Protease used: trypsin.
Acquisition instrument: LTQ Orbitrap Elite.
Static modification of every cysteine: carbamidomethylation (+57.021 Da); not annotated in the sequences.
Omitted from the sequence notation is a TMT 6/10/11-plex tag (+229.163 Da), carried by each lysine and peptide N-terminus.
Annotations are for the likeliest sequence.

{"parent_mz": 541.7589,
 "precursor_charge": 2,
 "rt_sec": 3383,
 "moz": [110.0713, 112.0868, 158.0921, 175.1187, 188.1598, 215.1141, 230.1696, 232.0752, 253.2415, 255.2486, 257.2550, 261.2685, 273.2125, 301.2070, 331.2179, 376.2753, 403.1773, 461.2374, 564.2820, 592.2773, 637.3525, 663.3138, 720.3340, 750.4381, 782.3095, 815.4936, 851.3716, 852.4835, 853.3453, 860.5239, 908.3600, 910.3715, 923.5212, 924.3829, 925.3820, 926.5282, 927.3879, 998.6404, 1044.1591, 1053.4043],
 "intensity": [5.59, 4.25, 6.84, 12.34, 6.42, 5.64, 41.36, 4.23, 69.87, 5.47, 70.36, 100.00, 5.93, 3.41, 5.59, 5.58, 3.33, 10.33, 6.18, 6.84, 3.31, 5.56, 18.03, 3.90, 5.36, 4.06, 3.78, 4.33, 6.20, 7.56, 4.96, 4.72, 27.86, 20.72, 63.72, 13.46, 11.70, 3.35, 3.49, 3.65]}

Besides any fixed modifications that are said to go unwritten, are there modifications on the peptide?
No, nothing to report.

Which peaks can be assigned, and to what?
{"y1 +R": 175.1187, "y7": 782.3095, "b1 +A": 301.2070, "b2 +C": 461.2374, "b3 +M": 592.2773, "b4 +A": 663.3138, "b5 +G": 720.3340, "b6 +M": 851.3716, "y1-NH3": 158.0921, "y2-NH3": 215.1141, "y4-NH3": 403.1773, "a1": 273.2125, "a3": 564.2820, "Imm-R-NH3": 112.0868, "tag ion": 230.1696}

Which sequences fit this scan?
{"ACMAGMGR": "99%"}

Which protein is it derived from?
Melanoma-associated antigen p97 (MGAL_10B061956, A0A8B6ENF7), residues 492 to 499.